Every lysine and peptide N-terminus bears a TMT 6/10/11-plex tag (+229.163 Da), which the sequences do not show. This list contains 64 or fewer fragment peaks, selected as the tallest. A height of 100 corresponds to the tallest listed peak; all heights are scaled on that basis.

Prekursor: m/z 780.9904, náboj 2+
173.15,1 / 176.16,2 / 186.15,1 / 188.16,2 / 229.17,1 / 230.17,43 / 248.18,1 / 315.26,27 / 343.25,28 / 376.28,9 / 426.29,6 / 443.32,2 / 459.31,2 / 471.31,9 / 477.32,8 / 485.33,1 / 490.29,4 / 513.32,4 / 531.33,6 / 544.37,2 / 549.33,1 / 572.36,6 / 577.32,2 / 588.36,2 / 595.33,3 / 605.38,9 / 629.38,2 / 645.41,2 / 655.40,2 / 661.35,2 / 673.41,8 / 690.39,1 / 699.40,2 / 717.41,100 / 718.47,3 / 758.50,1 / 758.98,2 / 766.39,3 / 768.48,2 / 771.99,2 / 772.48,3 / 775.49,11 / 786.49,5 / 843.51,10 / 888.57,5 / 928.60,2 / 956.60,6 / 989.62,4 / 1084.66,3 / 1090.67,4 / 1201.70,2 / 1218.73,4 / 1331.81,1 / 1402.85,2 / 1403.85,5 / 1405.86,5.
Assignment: IQTTLGIQTK (high, 99%)
Chemical formula: C64[13C]8H127N15[15N]2O20
Calculated monoisotopic mass: 1559.9652 Da
Mass error: +0.6 ppm
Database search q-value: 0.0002
Measured neutral mass: 1559.966 Da
Order not shown by the fragments: none
Labelled peaks:
376.28: y1 +K
477.32: y2 +T
605.38: y3 +Q
718.47: y4 +I
775.49: y5 +G
888.57: y6 +L
989.62: y7 +T
1090.67: y8 +T
1218.73: y9 +Q
343.25: b1 +I
471.31: b2 +Q
572.36: b3 +T
673.41: b4 +T
786.49: b5 +L
843.51: b6 +G
956.60: b7 +I
1084.66: b8 +Q
459.31: y2-H2O
588.36: y3-NH3
1201.70: y9-NH3
655.40: b4-H2O
768.48: b5-H2O
315.26: a1
443.32: a2
544.37: a3
645.41: a4
758.50: a5
928.60: a7
771.99: precursor-H2O 2+
772.48: precursor-NH3 2+
230.17: intact tag

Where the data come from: Origin (species): Drosophila melanogaster. Thoraces (50 per sample) homogenised in 8 M urea, LysC/trypsin digestion, TMT 10-plex labelling, pooled, basic pH reverse-phase fractionation, acidic pH C18 nanoLC-MS/MS on Orbitrap Fusion, data-dependent HCD. The sample: run type: fraction series; strain: w1118; material: thorax (skeletal muscle), male; mixed conditions: age 1 week and 8 weeks; fraction: 8. The protease here was trypsin. Spectra from Orbitrap Fusion, fragmentation method HCD.